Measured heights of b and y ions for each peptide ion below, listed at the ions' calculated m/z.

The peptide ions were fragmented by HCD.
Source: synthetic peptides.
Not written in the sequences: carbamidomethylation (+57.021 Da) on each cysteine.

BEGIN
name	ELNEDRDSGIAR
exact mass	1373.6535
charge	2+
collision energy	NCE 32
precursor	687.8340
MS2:
175.119; 671 [y1]
243.134; 104 [b2]
246.156; 119 [y2]
357.177; 45 [b3]
359.240; 30 [y3]
387.714; 999 [y7++]
416.262; 75 [y4]
445.228; 432 [y8++]
503.294; 895 [y5]
509.749; 60 [y9++]
566.771; 75 [y10++]
618.321; 179 [y6]
623.313; 611 [y11++]
774.422; 30 [y7]
872.374; 552 [b7]
959.406; 30 [b8]
1016.428; 119 [b9]
1129.512; 119 [b10]
1200.549; 209 [b11]
END

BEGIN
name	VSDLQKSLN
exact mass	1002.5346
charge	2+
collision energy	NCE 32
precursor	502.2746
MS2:
133.061; 979 [y1]
187.108; 719 [b2]
246.145; 130 [y2]
302.135; 669 [b3]
333.177; 130 [y3]
415.219; 110 [b4]
461.272; 999 [y4]
589.330; 689 [y5]
702.414; 450 [y6]
758.404; 190 [b7]
817.441; 709 [y7]
904.473; 919 [y8]
END

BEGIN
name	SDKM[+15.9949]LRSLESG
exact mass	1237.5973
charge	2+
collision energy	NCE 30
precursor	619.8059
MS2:
163.071; 548 [y2]
203.066; 140 [b2]
292.114; 97 [y3]
331.161; 183 [b3]
474.253; 354 [b8++]
518.776; 827 [y9++]
538.774; 999 [b9++]
576.290; 226 [y10++]
582.290; 440 [b10++]
648.331; 236 [y6]
747.382; 140 [b6]
761.415; 462 [y7]
908.451; 451 [y8]
947.498; 247 [b8]
1076.541; 258 [b9]
END

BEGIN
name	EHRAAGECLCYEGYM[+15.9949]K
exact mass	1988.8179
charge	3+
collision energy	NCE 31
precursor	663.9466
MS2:
147.113; 140 [y1]
267.109; 110 [b2]
294.148; 260 [y2]
376.178; 230 [b7++]
403.673; 30 [y6++]
423.210; 110 [b3]
456.193; 949 [b8++]
457.212; 120 [y3]
483.688; 150 [y7++]
512.735; 380 [b9++]
514.233; 500 [y4]
565.284; 160 [b5]
592.750; 320 [b10++]
620.246; 40 [y9++]
622.306; 140 [b6]
643.276; 529 [y5]
674.282; 50 [b11++]
738.803; 50 [b12++]
751.348; 529 [b7]
767.314; 60 [b13++]
806.339; 939 [y6]
911.379; 380 [b8]
966.370; 999 [y7]
1024.463; 400 [b9]
1079.454; 210 [y8]
1184.494; 60 [b10]
END

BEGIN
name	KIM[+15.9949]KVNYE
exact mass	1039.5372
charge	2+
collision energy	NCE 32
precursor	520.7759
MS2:
148.060; 571 [y1]
242.186; 114 [b2]
311.124; 999 [y2]
389.222; 514 [b3]
425.167; 200 [y3]
447.249; 257 [b7++]
517.317; 285 [b4]
616.385; 457 [b5]
652.330; 485 [y5]
730.428; 457 [b6]
799.365; 571 [y6]
912.450; 400 [y7]
END

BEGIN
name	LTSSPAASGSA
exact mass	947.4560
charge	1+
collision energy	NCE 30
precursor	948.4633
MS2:
234.108; 20 [y3]
302.171; 50 [b3]
321.140; 30 [y4]
389.203; 60 [b4]
392.178; 100 [y5]
463.215; 10 [y6]
486.256; 30 [b5]
557.293; 70 [b6]
560.267; 999 [y7]
628.330; 120 [b7]
647.299; 160 [y8]
715.362; 40 [b8]
772.384; 30 [b9]
859.416; 30 [b10]
END

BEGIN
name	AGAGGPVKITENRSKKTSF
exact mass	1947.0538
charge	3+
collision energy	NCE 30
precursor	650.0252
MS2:
129.066; 180 [b2]
166.086; 180 [y1]
200.103; 90 [b3]
253.118; 250 [y2]
257.124; 70 [b4]
314.146; 130 [b5]
354.166; 50 [y3]
482.261; 120 [y4]
484.270; 460 [y8++]
510.267; 50 [b7]
599.315; 90 [y10++]
626.344; 999 [b13++]
638.362; 140 [b8]
655.857; 170 [y11++]
697.388; 30 [y6]
719.904; 180 [y12++]
733.907; 150 [b15++]
769.438; 50 [y13++]
797.955; 390 [b16++]
817.965; 470 [y14++]
846.476; 220 [y15++]
848.479; 110 [b17++]
874.986; 410 [y16++]
910.505; 190 [y17++]
939.016; 90 [y18++]
981.536; 90 [b11]
END

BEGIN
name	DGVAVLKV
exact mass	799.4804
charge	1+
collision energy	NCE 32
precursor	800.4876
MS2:
173.056; 10 [b2]
246.181; 290 [y2]
272.124; 480 [b3]
343.161; 999 [b4]
359.265; 230 [y3]
442.230; 539 [b5]
458.334; 80 [y4]
529.371; 70 [y5]
555.314; 120 [b6]
683.409; 10 [b7]
685.461; 50 [y7]
END

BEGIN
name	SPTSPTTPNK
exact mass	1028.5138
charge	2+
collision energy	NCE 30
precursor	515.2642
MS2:
147.113; 50 [y1]
185.092; 370 [b2]
261.156; 30 [y2]
286.140; 150 [b3]
329.182; 390 [y6++]
358.208; 450 [y3]
372.698; 50 [y7++]
373.172; 140 [b4]
459.256; 90 [y4]
471.748; 539 [y9++]
560.304; 70 [y5]
657.357; 999 [y6]
672.320; 40 [b7]
744.389; 629 [y7]
845.436; 659 [y8]
942.489; 30 [y9]
END

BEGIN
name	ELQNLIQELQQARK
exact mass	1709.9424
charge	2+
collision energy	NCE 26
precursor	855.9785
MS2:
147.113; 52 [y1]
243.134; 31 [b2]
303.214; 146 [y2]
371.193; 114 [b3]
374.251; 187 [y3]
485.235; 156 [b4]
502.310; 229 [y4]
598.320; 510 [b5]
613.864; 21 [y10++]
630.368; 291 [y5]
670.886; 198 [y11++]
711.404; 177 [b6]
734.915; 500 [y12++]
743.452; 270 [y6]
782.926; 83 [b13++]
791.457; 156 [y13++]
839.462; 104 [b7]
872.495; 437 [y7]
968.505; 135 [b8]
1000.553; 999 [y8]
1081.589; 73 [b9]
1113.637; 759 [y9]
1226.722; 177 [y10]
1340.765; 219 [y11]
END

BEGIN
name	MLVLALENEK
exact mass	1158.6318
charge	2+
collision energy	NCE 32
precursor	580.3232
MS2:
147.113; 40 [y1]
245.132; 999 [b2]
276.155; 40 [y2]
344.200; 300 [b3]
390.198; 210 [y3]
457.284; 20 [b4]
519.241; 190 [y4]
528.321; 10 [b5]
632.325; 310 [y5]
703.362; 689 [y6]
816.446; 789 [y7]
915.515; 659 [y8]
1028.599; 100 [y9]
END

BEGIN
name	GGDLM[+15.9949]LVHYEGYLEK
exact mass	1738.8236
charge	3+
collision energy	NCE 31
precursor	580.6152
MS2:
115.050; 340 [b2]
147.113; 250 [y1]
230.077; 490 [b3]
276.155; 150 [y2]
343.161; 60 [b4]
389.239; 110 [y3]
451.219; 20 [y7++]
490.197; 40 [b5]
519.748; 669 [y8++]
552.303; 50 [y4]
569.282; 270 [y9++]
603.281; 20 [b6]
609.324; 200 [y5]
625.824; 490 [y10++]
699.342; 999 [y11++]
738.367; 190 [y6]
755.884; 320 [y12++]
813.398; 220 [y13++]
901.430; 410 [y7]
1038.489; 410 [y8]
1137.557; 140 [y9]
1250.642; 60 [y10]
END

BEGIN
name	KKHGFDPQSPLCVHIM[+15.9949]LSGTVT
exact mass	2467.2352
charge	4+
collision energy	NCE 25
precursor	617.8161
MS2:
110.071; 15 [H immonium]
120.066; 999 [y1]
129.102; 60 [b2++]
219.134; 104 [y2]
257.197; 45 [b2]
357.190; 60 [b6++]
469.746; 149 [b8++]
513.262; 253 [b9++]
561.788; 15 [b10++]
582.303; 15 [b15+++]
618.330; 209 [b11++]
631.315; 75 [b16+++]
669.010; 149 [b17+++]
698.020; 164 [b18+++]
698.346; 194 [b12++]
713.373; 418 [b6]
717.028; 224 [b19+++]
747.880; 30 [b13++]
750.710; 537 [b20+++]
783.733; 104 [b21+++]
816.409; 15 [b14++]
872.951; 30 [b15++]
938.484; 30 [b8]
946.469; 60 [b16++]
1003.011; 45 [b17++]
1025.516; 45 [b9]
1046.527; 45 [b18++]
1075.038; 134 [b19++]
1125.562; 268 [b20++]
END

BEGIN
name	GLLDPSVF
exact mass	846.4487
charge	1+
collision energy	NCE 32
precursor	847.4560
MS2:
166.086; 30 [y1]
171.113; 210 [b2]
265.155; 230 [y2]
284.197; 120 [b3]
352.187; 50 [y3]
399.224; 140 [b4]
449.239; 999 [y4]
496.277; 50 [b5]
564.266; 70 [y5]
583.309; 80 [b6]
682.377; 270 [b7]
END